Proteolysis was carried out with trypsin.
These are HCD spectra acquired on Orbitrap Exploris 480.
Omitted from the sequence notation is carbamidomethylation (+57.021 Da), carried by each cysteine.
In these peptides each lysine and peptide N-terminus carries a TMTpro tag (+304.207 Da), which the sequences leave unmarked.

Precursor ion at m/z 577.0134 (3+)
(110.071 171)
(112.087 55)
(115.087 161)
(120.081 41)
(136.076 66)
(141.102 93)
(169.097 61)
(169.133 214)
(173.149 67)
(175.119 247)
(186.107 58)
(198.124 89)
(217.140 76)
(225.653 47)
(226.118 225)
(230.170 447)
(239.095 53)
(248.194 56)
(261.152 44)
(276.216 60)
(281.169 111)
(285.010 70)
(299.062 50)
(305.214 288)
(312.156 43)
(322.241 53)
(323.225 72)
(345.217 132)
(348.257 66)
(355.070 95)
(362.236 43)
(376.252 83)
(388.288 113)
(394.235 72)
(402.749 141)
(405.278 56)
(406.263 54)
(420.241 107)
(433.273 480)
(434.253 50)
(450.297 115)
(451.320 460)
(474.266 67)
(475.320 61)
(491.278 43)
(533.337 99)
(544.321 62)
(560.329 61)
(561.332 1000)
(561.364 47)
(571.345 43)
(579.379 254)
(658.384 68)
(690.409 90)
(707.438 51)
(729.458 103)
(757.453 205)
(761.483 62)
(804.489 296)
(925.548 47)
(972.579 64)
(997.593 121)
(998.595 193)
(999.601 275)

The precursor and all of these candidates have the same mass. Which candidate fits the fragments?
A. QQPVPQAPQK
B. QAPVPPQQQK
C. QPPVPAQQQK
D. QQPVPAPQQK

D; QQPVPAPQQK. Matches among the b and y ions: 7 for A, 4 for B, 4 for C and 11 for D.

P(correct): 0.99
Peak labels: y1 +K 451.320, y2 +Q 579.379, y3 +Q 707.438, y4 +P 804.489, y4^2 402.749, y6 +PA 972.579, b1 +Q 433.273, b2 +Q 561.332, b3 +P 658.384, b4 +V 757.453, b6 +PA 925.548, y2-H2O 561.364, y3-NH3 690.409, y4-NH3^2 394.235, a1 405.278, a2 533.337, a4 729.458, int PA-CO 141.102, int PA 169.097, int QP-CO 198.124, int QP 226.118, intact tag 305.214